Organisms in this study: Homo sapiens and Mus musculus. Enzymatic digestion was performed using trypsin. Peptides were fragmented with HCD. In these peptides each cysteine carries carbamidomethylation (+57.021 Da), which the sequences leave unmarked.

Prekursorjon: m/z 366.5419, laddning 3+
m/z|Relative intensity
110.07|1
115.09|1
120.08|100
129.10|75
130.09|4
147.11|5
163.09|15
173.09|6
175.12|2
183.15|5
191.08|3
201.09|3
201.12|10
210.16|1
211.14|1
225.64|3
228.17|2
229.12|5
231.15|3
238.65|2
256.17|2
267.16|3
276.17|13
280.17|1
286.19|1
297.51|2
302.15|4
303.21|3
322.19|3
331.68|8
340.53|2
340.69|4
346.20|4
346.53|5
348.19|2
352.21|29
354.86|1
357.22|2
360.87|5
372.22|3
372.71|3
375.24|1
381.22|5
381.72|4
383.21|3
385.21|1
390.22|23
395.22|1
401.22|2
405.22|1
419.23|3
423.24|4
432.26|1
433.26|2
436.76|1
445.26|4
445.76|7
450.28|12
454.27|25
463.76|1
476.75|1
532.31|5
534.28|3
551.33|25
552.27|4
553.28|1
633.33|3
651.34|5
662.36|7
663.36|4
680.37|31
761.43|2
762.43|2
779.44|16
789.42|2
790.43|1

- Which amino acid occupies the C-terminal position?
  K = lysine.

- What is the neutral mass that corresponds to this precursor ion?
  1096.604 Da, where the mass equals 3 times (m/z − 1.00728).

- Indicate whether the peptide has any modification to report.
  Yes. Modification(s): carbamylation on the N-terminus.

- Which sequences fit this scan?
  (carb)-FKVETFRK (90%)

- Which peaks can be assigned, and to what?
  imm. F at 120.08, y(1)-18 at 129.10, y(5) at 680.37, y(4) at 551.33, y(7)^2 at 454.27, y(6)^2 at 390.22, y(6) at 779.44, a(1) at 163.09, y(4)^2 at 276.17, y(3) at 450.28, int. VE-28 at 201.12, y(5)-18^2 at 331.68, y(7)-17^2 at 445.76, y(5)-18 at 662.36, int. VE at 229.12, y(6)-18^2 at 381.22, p-17^3 at 360.87, y(1) at 147.11, b(2)-17 at 302.15, y(7)-18^2 at 445.26, y(1)-17 at 130.09, y(5)^2 at 340.69, b(1) at 191.08, y(2) at 303.21, y(4)-18^2 at 267.16, y(3)^2 at 225.64, int. KV at 228.17, b(3)-17 at 401.22, y(3)-17 at 433.26, y(6)-18 at 761.43, y(2)-17 at 286.19, int. TFR at 405.22

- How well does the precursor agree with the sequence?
  Calculation gives m/z 366.5416, hence an error of +0.9 ppm.

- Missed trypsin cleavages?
  2; cleavage was missed after K2 and R7.

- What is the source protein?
  Phosphatidylethanolamine-binding protein 1 (Pebp1, P70296, Mus musculus), residues 149 to 156.

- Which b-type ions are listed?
  b1.